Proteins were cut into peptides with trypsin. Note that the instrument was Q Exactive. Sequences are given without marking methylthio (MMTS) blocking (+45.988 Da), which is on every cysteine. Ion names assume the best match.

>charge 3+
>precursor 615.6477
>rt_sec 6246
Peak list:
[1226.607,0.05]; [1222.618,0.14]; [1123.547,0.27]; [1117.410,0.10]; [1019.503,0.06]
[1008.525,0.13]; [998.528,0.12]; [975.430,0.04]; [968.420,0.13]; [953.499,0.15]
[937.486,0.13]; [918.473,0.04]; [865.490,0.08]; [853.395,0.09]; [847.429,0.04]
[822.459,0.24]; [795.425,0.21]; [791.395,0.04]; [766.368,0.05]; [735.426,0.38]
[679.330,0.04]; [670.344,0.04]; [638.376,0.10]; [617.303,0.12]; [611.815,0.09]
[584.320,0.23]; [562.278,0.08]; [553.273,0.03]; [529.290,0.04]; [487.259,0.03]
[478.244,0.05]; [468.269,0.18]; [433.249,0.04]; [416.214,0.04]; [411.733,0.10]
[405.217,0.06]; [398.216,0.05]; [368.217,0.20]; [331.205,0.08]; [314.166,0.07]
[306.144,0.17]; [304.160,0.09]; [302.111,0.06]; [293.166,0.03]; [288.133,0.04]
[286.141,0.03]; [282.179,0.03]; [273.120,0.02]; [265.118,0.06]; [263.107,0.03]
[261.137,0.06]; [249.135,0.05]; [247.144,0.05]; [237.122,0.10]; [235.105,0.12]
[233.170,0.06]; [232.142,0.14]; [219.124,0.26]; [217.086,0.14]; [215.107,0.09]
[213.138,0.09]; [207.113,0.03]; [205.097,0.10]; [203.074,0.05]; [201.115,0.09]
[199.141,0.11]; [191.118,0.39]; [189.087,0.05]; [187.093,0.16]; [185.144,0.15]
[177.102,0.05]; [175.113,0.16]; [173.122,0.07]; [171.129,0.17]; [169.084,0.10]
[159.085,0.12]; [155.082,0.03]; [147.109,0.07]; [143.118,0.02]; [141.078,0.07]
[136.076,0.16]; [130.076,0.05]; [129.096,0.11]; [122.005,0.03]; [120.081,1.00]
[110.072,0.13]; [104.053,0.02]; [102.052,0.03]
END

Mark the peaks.
m/z 232.142: y2
m/z 331.205: y3
m/z 468.269: y4
m/z 638.376: y6
m/z 735.426: y7
m/z 368.217: y7²⁺
m/z 822.459: y8
m/z 411.733: y8²⁺
m/z 937.486: y9
m/z 1008.525: y10
m/z 1123.547: y11
m/z 562.278: y11²⁺
m/z 1222.618: y12
m/z 611.815: y12²⁺
m/z 553.273: y11-H2O²⁺
m/z 191.118: a2
m/z 155.082: internal PG
m/z 177.102: internal GF-CO
m/z 205.097: internal GF
m/z 247.144: internal FV
m/z 286.141: internal VDA
m/z 288.133: internal FTG-H2O
m/z 306.144: internal FTG
m/z 405.217: internal TGFV
m/z 110.072: imm H
m/z 120.081: imm F

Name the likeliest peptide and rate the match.
AFTGFVVDADSPGIHVGR [99%]

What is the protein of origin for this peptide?
Medium-chain specific acyl-CoA dehydrogenase, mitochondrial (LOC121108947, A0A8V0X6C0), residues 163 to 180.